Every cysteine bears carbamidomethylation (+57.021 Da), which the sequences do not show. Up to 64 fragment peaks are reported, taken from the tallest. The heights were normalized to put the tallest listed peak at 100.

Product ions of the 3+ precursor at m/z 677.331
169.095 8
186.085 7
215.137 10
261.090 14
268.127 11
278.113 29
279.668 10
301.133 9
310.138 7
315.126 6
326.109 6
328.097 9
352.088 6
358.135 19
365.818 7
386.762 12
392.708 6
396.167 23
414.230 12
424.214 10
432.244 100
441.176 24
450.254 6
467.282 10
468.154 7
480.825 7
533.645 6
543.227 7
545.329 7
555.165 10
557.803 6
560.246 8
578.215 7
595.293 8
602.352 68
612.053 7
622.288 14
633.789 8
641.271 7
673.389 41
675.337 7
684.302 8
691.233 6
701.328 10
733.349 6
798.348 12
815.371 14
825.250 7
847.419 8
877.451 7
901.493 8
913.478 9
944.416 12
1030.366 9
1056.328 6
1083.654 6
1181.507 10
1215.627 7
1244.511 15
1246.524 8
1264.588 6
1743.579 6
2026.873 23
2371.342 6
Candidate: YNYFLNENADLAGIPTSK (0.99)
Mods: none; Share of listed intensity explained: 51%; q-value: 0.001; Order not shown by the fragments: Y1-N2, F4-L5, N8-A9, P15-K18
Marked peaks:
- y4, 432.244
- y6, 602.352
- y7, 673.389
- b2, 278.113
- b3, 441.176
- internal NEN, 358.135
- b10, 1244.511
- b2-17, 261.090
- b6, 815.371
- y4-18, 414.230
- b6-17, 798.348
- b7, 944.416
- b5, 701.328
- b5-17, 684.302
- y9, 901.493
- internal NA, 186.085
- y12, 1215.627
- y5, 545.329

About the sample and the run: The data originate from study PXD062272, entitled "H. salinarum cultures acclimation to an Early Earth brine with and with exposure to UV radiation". Organism: Halobacterium salinarum NRC-1. The sample: strain: NRC-1; material: cell envelope extract; extract: cell envelope proteins, tryptic digest. The peptides come from proteins digested with trypsin. Mass spectrometer used: maXis.